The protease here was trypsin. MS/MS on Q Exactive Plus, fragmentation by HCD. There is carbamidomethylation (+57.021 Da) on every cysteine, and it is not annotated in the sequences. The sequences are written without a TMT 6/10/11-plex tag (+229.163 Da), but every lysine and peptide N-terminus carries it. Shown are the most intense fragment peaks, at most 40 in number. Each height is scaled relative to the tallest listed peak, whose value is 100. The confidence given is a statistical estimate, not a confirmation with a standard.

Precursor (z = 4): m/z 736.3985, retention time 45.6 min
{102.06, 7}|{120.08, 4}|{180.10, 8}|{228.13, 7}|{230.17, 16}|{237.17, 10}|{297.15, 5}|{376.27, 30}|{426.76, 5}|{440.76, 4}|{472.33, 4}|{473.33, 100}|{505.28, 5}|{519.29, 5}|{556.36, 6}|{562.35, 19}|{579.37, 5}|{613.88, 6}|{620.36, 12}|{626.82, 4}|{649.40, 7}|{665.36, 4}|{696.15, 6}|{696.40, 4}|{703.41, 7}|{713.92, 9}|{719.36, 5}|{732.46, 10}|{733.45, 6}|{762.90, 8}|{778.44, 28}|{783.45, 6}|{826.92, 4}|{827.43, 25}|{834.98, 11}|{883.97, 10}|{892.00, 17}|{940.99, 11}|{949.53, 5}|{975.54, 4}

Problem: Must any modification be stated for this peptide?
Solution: Yes; phosphorylation on S7 and oxidation on M17.

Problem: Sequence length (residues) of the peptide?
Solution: 19 residues.

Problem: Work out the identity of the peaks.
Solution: y1 = 376.27, y2 = 473.33, y2++ = 237.17, y3 = 620.36, y4 = 733.45, b6++ = 579.37, b9++ = 762.90, b10++ = 827.43, b11++ = 883.97, b12++ = 940.99, y3-CH4SO = 556.36, b7-H3PO4++ = 613.88, b8-H3PO4++ = 649.40, b9-H3PO4++ = 713.92, b10-H3PO4++ = 778.44, b11-H3PO4++ = 834.98, b12-H3PO4++ = 892.00, int. IN = 228.13, immonium E = 102.06, intact tag = 230.17

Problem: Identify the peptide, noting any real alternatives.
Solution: QKLETVS[Phospho]AEEINLSELM[Oxidation]PK - good; or QKLET[Phospho]VSAEEINLSELM[Oxidation]PK - speculative
Too few site-determining ions to place the modification firmly.

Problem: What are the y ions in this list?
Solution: y1, y2, y3 and y4.